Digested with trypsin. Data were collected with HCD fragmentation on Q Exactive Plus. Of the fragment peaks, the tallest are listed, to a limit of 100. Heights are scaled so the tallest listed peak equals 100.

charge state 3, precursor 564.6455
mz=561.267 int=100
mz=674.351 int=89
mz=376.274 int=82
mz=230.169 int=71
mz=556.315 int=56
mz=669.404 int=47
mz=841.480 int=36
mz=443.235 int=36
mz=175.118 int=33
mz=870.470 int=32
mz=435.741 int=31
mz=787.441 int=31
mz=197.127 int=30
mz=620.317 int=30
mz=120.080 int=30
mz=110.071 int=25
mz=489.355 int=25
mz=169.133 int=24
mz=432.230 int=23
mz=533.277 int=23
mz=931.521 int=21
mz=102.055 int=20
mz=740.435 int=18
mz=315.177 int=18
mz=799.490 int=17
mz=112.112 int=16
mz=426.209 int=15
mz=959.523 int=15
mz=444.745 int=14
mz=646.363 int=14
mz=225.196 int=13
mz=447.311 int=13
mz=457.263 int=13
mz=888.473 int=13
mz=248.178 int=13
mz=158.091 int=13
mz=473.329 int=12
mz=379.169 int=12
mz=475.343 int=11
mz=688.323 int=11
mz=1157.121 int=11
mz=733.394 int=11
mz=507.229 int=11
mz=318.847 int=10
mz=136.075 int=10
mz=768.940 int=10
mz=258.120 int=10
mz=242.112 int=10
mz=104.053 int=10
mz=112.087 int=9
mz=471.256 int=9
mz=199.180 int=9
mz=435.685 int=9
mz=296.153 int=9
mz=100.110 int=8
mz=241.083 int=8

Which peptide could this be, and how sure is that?
[+229.1629]-SN[+0.9840]EILTAIIQGM[+15.9949]R - very high, 98%

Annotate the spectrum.
b3 (561.267) | b4 (674.351) | cleaved tag (230.169) | y5-CH4SO (556.315) | y8-CH4SO (841.480) | y4-CH4SO (443.235) | y1 (175.118) | b6-H2O (870.470) | b5 (787.441) | y5 (620.317) | b2 (432.230) | a3 (533.277) | a7 (931.521) | imm E (102.055) | y7-CH4SO (740.435) | y3-CH4SO (315.177) | b7 (959.523) | int EILT (457.263) | b6 (888.473) | y1-NH3 (158.091) | y3 (379.169) | y6 (733.394) | y4 (507.229) | imm M (104.053) | imm R-NH3 (112.087)

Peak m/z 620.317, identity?
m/z 620.317 is assigned as y5, that is, the last 5 residues (IQGMR), charge 1+.

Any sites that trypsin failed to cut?
The peptide contains none.